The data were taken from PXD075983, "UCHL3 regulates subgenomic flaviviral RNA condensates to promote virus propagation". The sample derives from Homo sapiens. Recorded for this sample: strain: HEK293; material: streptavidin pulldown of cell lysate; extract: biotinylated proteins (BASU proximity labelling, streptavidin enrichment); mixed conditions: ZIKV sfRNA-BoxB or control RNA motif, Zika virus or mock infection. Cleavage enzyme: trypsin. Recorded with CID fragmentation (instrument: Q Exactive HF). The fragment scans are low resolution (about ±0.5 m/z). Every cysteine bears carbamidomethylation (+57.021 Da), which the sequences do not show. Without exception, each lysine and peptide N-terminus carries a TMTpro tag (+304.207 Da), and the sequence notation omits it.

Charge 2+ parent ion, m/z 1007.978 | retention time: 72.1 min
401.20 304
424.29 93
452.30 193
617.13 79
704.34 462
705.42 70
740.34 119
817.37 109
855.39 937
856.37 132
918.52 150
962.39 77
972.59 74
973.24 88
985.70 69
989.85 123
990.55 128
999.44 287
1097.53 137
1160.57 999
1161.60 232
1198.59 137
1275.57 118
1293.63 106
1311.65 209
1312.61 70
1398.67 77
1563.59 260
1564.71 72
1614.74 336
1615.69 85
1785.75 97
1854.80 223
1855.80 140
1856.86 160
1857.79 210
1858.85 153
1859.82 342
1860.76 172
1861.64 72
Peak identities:
y3 401.20
y5 617.13
y6 704.34
y7 817.37
y8 918.52
y10 1160.57
y11 1275.57
y13 1563.59
b1 452.30
b3 740.34
b4 855.39
b6 1097.53
b7 1198.59
b8 1311.65
b9 1398.67
b11 1614.74
b8-H2O 1293.63
a1 424.29
y6 isotope 705.42
b4 isotope 856.37
y10 isotope 1161.60
b8 isotope 1312.61
y13 isotope 1564.71
b11 isotope 1615.69
Candidate sequences:
1. FCQDNQTISSEPER: 99%
Modified residues: only the fixed ones; Molecular formula: C77[13C]7H132N22[15N]2O31S; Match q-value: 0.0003; Neutral mass: 2013.941 Da; Order not shown by the fragments: C2-Q3, N5-Q6, S10-E11, P12-R14